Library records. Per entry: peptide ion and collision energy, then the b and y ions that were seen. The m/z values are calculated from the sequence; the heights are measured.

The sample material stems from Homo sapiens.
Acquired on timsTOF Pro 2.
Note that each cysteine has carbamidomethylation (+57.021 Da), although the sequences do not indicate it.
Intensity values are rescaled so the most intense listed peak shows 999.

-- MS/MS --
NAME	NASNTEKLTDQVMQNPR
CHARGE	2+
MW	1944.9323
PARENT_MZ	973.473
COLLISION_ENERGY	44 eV
# m/z (Th), relative abundance, Annotation
272.1717, 999, y2
386.2146, 266, y3
488.2100, 152, b5
514.2732, 291, y4
617.2526, 835, b6
645.3137, 417, y5
744.3821, 291, y6
745.3475, 367, b7
858.4316, 582, b8
872.4407, 329, y7
959.4792, 278, b9
987.4677, 126, y8
1074.5062, 139, b10
1088.5154, 759, y9
1201.5994, 152, y10
1202.5648, 126, b11
1301.6332, 126, b12
1329.6943, 303, y11
1559.7847, 303, y13
1673.8275, 190, y14

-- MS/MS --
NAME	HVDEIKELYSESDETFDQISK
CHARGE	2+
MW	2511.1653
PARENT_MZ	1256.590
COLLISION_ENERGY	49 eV
# m/z (Th), relative abundance, Annotation
481.2041, 295, b4
594.2882, 976, b5
851.4258, 999, b7
964.5098, 477, b8
967.4731, 227, y8
1082.5000, 454, y9
1127.5731, 999, b9
1545.7068, 250, b13

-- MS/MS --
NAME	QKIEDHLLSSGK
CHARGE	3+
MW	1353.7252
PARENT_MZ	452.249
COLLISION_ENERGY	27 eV
# m/z (Th), relative abundance, Annotation
291.1663, 674, y3
378.1983, 437, y4
428.7298, 612, y8++
491.2824, 562, y5
493.2511, 425, y9++
532.7904, 300, b9++
604.3665, 312, y6
613.8406, 687, y11++
751.3734, 999, b6
856.4523, 325, y8

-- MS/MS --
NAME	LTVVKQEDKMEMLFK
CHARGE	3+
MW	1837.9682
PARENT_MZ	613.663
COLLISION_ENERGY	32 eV
# m/z (Th), relative abundance, Annotation
294.1812, 916, y2
538.3058, 645, y4
651.3421, 624, b11++
667.3484, 562, y5
669.4294, 250, b6
713.8571, 593, y11++
716.8624, 343, b12++
763.3913, 468, y12++
798.3889, 999, y6
812.9255, 125, y13++
863.4493, 239, y14++
913.4989, 427, b8
926.4838, 114, y7
1041.5107, 114, y8
1170.5533, 302, y9
1298.6119, 104, y10
1426.7069, 291, y11
1432.7174, 333, b12